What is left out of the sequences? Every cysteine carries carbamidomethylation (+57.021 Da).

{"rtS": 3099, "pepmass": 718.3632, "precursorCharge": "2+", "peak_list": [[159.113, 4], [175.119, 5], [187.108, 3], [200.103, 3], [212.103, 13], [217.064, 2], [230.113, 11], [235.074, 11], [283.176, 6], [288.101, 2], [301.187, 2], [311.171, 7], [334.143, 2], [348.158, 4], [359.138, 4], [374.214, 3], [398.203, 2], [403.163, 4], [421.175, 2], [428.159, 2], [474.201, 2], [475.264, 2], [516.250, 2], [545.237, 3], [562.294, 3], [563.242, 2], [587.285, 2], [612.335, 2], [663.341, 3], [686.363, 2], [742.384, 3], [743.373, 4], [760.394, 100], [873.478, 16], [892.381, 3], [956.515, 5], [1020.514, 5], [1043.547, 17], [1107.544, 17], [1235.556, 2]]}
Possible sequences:
1. AASVSM[Oxidation]IPTSTGAAR (0.99)
Modifications: oxidation on M6 | Precursor error: -1.3 ppm | Intensity explained: 88% | Backbone bonds with an ion: 10 of 14 | Protein: Glyceraldehyde-3-phosphate dehydrogenase (gap-1, Q5LVK0) | Protein positions: 199-213 | Order taken from the database: A1-S3, G12-A14
Assignments: 175.119: y(1) +R | 374.214: y(4) +GAA | 475.264: y(5) +T | 562.294: y(6) +S | 663.341: y(7) +T | 760.394: y(8) +P | 873.478: y(9) +I | 1020.514: y(10) +M[Oxidation] | 1107.544: y(11) +S | 230.113: b(3) +AAS | 742.384: y(8)-H2O | 743.373: y(8)-NH3 | 956.515: y(10)-CH4SO | 1043.547: y(11)-CH4SO | 212.103: b(3)-H2O | 311.171: b(4)-H2O | 398.203: b(5)-H2O | 545.237: b(6)-H2O | 612.335: b(7)-CH4SO | 686.363: parent-CH4SO^2 | 159.113: internal SV-CO | 187.108: internal SV | 200.103: internal GAA | 217.064: internal SM[Oxidation]-H2O | 235.074: internal SM[Oxidation] | 334.143: internal VSM[Oxidation] | 348.158: internal SM[Oxidation]I | 421.175: internal SVSM[Oxidation]

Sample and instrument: Species in the dataset: Alteromonas macleodii and Ruegeria pomeroyi DSS-3. Conditions of this sample: strain: DSS-3; material: cells; medium: glucose + acetate. Protein cleavage by trypsin. Source instrument: Orbitrap Fusion.